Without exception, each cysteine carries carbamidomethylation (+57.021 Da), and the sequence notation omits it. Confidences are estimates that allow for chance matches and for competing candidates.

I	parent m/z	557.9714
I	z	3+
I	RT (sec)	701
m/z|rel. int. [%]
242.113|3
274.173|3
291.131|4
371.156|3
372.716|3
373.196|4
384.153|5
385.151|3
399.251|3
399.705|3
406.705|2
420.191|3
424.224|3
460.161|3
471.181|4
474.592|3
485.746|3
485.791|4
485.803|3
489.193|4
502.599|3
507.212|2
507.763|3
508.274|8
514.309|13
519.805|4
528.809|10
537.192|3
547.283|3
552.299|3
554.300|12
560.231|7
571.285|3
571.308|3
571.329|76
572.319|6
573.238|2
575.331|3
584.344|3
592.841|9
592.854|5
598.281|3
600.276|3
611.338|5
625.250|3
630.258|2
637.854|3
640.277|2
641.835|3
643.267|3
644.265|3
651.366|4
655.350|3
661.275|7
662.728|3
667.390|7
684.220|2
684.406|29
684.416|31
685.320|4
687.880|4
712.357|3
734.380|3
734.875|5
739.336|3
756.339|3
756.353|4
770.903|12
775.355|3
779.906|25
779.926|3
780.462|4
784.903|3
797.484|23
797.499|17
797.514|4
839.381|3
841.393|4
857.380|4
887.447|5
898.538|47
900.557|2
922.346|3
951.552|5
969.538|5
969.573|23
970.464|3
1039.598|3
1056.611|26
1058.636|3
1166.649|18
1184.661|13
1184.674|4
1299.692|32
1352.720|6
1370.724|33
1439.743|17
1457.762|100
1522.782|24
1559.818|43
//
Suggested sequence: ITSADQSATLIGNKPR
Match confidence: 0.99
Chemical formula: C70H122N22O25 | Calculated mass: 1670.8951 Da | Protein match: TonB-dependent receptor (CC_3146, Q9A3Q6) | Location: 717-732 | Species: Caulobacter vibrioides | Neutral mass: 1670.892 Da
Peaks accounted for: a3 at 274.173, y7^2 at 399.251, y4 at 514.309, y10-H2O^2 at 519.805, y10^2 at 528.809, precursor-NH3^3 at 552.299, y5-NH3 at 554.300, y5 at 571.329, y11^2 at 592.841, b6-H2O at 598.281, y12-NH3^2 at 641.835, y6-NH3 at 667.390, y6 at 684.416, b7-H2O at 685.320, b8-H2O at 756.353, y15-H2O^2 at 770.903, y15^2 at 779.906, y7-NH3 at 780.462, y7 at 797.499, y8 at 898.538, y9 at 969.573, y10-NH3 at 1039.598, y10 at 1056.611, y11-H2O at 1166.649, y11 at 1184.674, y12 at 1299.692, y13-H2O at 1352.720, y13 at 1370.724, y14-H2O at 1439.743, y14 at 1457.762

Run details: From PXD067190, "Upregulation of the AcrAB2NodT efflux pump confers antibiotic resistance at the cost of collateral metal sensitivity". The specimen is from Caulobacter vibrioides. The sample: material: whole cells (total protein fraction). The digest was prepared with trypsin. Which instrument? timsTOF Pro.